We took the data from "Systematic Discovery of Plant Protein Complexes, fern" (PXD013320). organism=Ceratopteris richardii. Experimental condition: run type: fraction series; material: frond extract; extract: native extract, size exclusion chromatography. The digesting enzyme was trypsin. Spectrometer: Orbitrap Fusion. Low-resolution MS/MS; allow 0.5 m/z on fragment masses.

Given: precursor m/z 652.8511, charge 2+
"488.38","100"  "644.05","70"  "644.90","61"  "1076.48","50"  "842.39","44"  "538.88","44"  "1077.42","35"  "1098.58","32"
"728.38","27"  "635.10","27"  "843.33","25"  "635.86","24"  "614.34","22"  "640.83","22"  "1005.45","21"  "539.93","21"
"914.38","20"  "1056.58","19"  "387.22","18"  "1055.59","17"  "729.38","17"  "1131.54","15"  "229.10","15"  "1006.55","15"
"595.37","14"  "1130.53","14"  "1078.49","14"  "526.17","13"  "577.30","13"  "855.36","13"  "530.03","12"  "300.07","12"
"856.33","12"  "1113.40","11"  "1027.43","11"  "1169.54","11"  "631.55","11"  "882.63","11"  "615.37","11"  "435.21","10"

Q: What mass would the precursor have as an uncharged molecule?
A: The calculation (m/z − 1.00728) × 2 returns 1303.688 Da.

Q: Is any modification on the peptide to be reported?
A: Negative.

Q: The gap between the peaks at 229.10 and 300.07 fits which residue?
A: The two peaks differ by 70.97; this matches alanine (A), residue mass 71.04.

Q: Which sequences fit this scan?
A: VEAYNNGGLLVR
Match probability: 99%
Runners-up: nothing close

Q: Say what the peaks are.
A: 387.22 (y3), 614.34 (y6), 728.38 (y7), 842.39 (y8), 1005.45 (y9), 1076.48 (y10), 538.88 (y10++), 229.10 (b2), 300.07 (b3), 577.30 (b5), 1130.53 (b11), 435.21 (a4), 644.05 (parent-H2O++), 615.37 (y6 iso1), 729.38 (y7 iso1), 843.33 (y8 iso1), 1006.55 (y9 iso1), 1077.42 (y10 iso1)

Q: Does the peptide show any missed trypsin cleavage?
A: None.